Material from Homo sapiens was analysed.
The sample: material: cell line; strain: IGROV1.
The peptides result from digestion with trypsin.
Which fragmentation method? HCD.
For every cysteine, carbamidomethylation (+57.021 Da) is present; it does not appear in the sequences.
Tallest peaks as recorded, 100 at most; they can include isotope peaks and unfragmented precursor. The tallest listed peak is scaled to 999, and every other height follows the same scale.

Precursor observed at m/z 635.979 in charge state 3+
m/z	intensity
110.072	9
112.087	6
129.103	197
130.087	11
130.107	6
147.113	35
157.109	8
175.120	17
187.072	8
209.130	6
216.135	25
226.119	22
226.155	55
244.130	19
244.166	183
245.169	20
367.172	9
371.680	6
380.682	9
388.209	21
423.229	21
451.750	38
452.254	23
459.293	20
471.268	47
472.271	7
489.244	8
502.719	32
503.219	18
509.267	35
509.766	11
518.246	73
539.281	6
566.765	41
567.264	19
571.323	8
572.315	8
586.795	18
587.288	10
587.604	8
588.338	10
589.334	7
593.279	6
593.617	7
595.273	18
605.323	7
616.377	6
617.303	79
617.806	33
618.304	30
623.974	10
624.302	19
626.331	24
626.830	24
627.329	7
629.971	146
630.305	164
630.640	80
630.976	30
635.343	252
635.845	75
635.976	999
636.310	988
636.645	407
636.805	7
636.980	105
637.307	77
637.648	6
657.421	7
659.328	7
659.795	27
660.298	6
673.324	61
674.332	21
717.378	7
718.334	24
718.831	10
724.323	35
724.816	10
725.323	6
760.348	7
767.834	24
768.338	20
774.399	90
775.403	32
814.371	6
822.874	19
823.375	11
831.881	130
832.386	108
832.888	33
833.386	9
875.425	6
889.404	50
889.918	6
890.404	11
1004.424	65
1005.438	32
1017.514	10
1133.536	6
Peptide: RKADSDSEDKGEESKPK
P(correct): 99%
Not ruled out: none
PTMs: none
Theoretical neutral mass: 1904.9076 Da
Explained intensity: 85%
Source protein: Chromobox protein homolog 1 (CBX1, P83916)
Location: 85-101
Protein's organism: Homo sapiens
Residues the ladder does not order: K2-D4, S5-D6
Fragment assignments: 635.976: prec^3 | 636.310: prec^3 iso1 | 636.645: prec^3 iso2 | 129.103: y1-H2O | 244.166: y2 | 630.305: prec-H2O^3 iso1 | 629.971: prec-H2O^3 | 831.881: b15^2 | 832.386: b15^2 iso1 | 636.980: prec^3 iso3 | 774.399: y7 | 630.640: prec-H2O^3 iso2 | 617.303: y11^2 | 1004.424: b9 | 673.324: b6 | 226.155: y2-H2O | 889.404: b8 | 471.268: b4 | 566.765: b10^2 | 451.750: y8^2 | 509.267: y9^2 | 147.113: y1 | 724.323: b13^2 | 617.806: y11^2 iso1 | 832.888: b15^2 iso2 | 775.403: y7 iso1 | 502.719: b9^2 | 618.304: y11^2 iso2 | 630.976: prec-H2O^3 iso3 | 659.795: b12^2 | 216.135: SK internal | 767.834: b14^2 | 718.334: y13^2 | 452.254: y8^2 iso1 | 674.332: b6 iso1 | 245.169: y2 iso1 | 459.293: y4 | 768.338: b14^2 iso1 | 822.874: b15-H2O^2 | 567.264: b10^2 iso1 | 244.130: DK internal | 595.273: b11^2 | 503.219: b9^2 iso1 | 823.375: b15-H2O^2 iso1 | 509.766: y9^2 iso1 | 130.087: y1-NH3 | 890.404: b8 iso1 | 718.831: y13^2 iso1 | 588.338: y5 | 1017.514: y9 | 380.682: b7^2 | 833.386: b15^2 iso3 | 187.072: AD internal | 760.348: b7 | 717.378: y6 | 472.271: b4 iso1 | 660.298: b12^2 iso1 | 112.087: imm R-NH3 | 371.680: b7-H2O^2 | 130.107: y1-H2O iso1 | 875.425: y16^2